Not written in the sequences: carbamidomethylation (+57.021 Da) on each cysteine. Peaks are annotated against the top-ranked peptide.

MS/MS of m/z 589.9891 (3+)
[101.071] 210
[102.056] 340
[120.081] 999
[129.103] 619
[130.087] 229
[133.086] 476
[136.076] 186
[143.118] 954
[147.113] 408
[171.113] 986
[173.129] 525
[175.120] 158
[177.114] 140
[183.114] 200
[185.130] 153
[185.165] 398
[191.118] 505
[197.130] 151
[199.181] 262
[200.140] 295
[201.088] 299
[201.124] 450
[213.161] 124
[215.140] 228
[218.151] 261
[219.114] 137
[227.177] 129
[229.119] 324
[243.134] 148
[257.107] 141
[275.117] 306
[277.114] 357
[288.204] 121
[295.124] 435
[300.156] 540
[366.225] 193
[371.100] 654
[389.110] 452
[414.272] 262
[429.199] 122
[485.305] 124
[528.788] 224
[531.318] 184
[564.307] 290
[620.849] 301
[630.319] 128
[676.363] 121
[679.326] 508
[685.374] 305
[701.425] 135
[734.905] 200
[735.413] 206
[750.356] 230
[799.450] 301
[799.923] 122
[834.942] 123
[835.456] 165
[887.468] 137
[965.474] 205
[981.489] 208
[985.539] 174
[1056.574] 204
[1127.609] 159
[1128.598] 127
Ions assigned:
102.056 imm E
129.103 y1-18
130.087 y1-17
143.118 a2
147.113 y1
171.113 b2
200.140 y2-18
201.124 y2-17
218.151 y2
300.156 b3
414.272 y4
429.199 AEVE internal
485.305 y5
528.788 y11^2
564.307 y12^2
620.849 y13^2
676.363 y14-18^2
685.374 y14^2
734.905 y15^2
735.413 y15^2 M+1
834.942 y17^2
985.539 y10
1056.574 y11
1127.609 y12
Proposed sequence: VAEVELAADAGEKAPVAK [0.99]
Molecular formula: C77H130N20O27
Calculated monoisotopic mass: 1766.9414 Da
Mass error: +2.3 ppm
Explained intensity: 42%
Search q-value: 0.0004
From protein: proline--tRNA ligase (AXG93_4448s1320, A0A176VDQ2)
Position in protein: 8-25
Taxon: Marchantia polymorpha
Measured neutral mass: 1766.945 Da
Order not shown by the fragments: D9-K13, P15-V16

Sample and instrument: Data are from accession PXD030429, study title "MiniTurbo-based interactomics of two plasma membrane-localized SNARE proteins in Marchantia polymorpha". Species: Marchantia polymorpha. Enzyme: trypsin. Precursors were fragmented using HCD; instrument: Q Exactive.